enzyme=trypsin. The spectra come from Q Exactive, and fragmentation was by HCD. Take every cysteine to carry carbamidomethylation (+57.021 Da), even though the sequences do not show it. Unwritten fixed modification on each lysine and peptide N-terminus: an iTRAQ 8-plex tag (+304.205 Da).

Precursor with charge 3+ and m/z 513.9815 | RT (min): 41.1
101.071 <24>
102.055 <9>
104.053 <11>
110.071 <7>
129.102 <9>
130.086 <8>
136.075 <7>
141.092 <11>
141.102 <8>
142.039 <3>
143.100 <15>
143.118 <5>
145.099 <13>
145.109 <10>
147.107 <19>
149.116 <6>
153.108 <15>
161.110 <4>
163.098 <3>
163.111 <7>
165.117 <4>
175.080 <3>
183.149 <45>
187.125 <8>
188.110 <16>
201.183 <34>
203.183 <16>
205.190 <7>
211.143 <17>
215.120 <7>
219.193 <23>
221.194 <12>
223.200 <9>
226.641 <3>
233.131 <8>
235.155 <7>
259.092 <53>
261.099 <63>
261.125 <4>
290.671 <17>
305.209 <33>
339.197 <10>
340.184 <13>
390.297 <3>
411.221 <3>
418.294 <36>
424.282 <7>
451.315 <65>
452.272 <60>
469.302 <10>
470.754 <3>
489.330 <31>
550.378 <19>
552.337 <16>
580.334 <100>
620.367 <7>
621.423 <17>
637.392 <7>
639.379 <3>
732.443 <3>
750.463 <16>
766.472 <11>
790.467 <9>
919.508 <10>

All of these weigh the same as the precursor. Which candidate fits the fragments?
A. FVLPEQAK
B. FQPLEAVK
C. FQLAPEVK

B
Matches (b and y ions) = 2 for A, 8 for B and 4 for C.

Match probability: 99%
Peak identities:
ion	m/z
y1	451.315
y2	550.378
y3	621.423
y4	750.463
b1	452.272
b2	580.334
b4	790.467
b5	919.508
y4-H2O	732.443
a1	424.282
a2	552.337
QPL internal	339.197
PLE internal	340.184
PLEA internal	411.221
imm. Q	101.071
imm. E	102.055
intact tag	305.209